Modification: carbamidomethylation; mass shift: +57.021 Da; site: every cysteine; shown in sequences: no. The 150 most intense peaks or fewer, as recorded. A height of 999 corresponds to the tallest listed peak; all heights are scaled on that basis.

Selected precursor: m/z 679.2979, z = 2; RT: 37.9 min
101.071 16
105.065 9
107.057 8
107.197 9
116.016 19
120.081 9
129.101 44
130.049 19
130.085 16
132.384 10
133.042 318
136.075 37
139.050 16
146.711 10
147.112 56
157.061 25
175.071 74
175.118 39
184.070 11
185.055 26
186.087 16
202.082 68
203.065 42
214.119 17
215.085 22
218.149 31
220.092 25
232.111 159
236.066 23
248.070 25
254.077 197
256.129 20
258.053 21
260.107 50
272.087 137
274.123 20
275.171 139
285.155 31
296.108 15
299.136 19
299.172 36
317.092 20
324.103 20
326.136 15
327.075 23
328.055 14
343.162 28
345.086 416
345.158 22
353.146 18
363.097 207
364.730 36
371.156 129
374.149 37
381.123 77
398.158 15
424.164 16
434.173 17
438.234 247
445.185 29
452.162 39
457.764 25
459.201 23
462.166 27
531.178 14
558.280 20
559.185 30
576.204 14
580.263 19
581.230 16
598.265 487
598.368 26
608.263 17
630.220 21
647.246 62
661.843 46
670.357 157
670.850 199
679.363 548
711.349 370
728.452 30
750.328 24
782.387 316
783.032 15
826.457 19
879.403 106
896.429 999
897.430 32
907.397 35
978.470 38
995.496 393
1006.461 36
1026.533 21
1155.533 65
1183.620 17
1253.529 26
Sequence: DSCVNAICYGAK, near certain
Modified residues: only the fixed ones; Elemental formula: C55H88N16O20S2; Protein match: rRNA pseudouridine synthase (TGME49_214210, A0A125YRK1); Position in protein: 295-306; Measured neutral mass: 1356.581 Da
Assigned peaks: 129.101: y1-H2O, 130.085: y1-NH3, 133.042: immonium C(cam), 136.075: immonium Y, 147.112: y1, 175.071: a2, 185.055: b2-H2O, 186.087: int. NA, 203.065: b2, 214.119: int. VN, 218.149: y2, 232.111: int. CV-CO, 248.070: int. SC, 260.107: int. CV, 274.123: int. IC, 275.171: y3, 285.155: int. VNA, 296.108: int. CY-CO, 299.172: int. NAI, 324.103: int. CY, 345.086: b3-H2O, 345.158: int. AIC, 363.097: b3, 374.149: int. CVN, 381.123: int. CYG, 434.173: a4, 438.234: y4, 445.185: int. CVNA, 452.162: int. CYGA, 459.201: int. NAIC, 462.166: b4, 559.185: b5-NH3, 576.204: b5, 598.265: y5, 630.220: b6-NH3, 647.246: b6, 711.349: y6, 782.387: y7, 879.403: y8-NH3, 896.429: y8, 897.430: y8 isotope, 978.470: y9-NH3, 995.496: y9, 1155.533: y10

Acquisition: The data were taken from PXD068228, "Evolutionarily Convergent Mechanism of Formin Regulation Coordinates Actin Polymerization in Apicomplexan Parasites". The sample was sourced from Toxoplasma gondii ME49. The sample: strain: ME49; extract: in-gel tryptic digest. The sample was digested using trypsin. Which instrument? Orbitrap Eclipse.